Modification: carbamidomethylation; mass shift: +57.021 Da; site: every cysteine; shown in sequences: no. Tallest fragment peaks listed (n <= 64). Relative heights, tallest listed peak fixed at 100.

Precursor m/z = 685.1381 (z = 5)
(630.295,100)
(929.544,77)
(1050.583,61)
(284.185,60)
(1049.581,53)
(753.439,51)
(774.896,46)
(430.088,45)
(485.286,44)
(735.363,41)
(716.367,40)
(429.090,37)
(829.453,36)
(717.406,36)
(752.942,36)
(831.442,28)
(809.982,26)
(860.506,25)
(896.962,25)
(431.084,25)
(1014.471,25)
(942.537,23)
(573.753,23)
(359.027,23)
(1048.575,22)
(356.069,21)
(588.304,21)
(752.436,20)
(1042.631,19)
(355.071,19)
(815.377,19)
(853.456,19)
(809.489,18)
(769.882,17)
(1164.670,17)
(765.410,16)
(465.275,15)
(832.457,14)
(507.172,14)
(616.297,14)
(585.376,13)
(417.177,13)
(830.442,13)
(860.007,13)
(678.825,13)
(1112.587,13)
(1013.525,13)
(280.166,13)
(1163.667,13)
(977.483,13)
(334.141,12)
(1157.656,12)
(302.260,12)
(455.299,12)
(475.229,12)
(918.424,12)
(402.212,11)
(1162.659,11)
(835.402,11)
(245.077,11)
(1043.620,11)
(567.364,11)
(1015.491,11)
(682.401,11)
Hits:
- KM[+15.9949]DNAKPCGGAIPLCMIDEFDLPTSIIDRK (prob. 0.90)
PTMs: oxidation on M2 | Elemental formula: C146H241N39O47S4 | Calculated mass: 3420.6550 Da | Precursor error: -0.3 ppm | Backbone bonds with an ion: 10 of 29 | Source protein: Geranylgeranyl diphosphate reductase, chloroplastic (GGR, D7FRX5) | Neutral mass: 3420.654 Da
Peak identities: 465.275 -> y8++ | 507.172 -> internal DEFD | 573.753 -> b11++ | 630.295 -> b12++ | 678.825 -> b13++ | 735.363 -> b14++ | 774.896 -> y13++ | 815.377 -> b15++ | 831.442 -> y14++ | 896.962 -> y15++ | 929.544 -> y8 | 1042.631 -> y9 | 1157.656 -> y10

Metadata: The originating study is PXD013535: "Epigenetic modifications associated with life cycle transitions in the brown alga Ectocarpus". The sample was sourced from Ectocarpus siliculosus. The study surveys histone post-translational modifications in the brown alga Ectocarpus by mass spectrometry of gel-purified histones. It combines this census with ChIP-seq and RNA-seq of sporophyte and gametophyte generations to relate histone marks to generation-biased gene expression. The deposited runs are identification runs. Sample conditions: strain: Ec32; material: histones from isolated nuclei; extract: acid-extracted histones, SDS-PAGE gel band, protease digest. The peptides result from digestion with trypsin. Mass spectrometer Q Exactive HF-X, fragmentation HCD.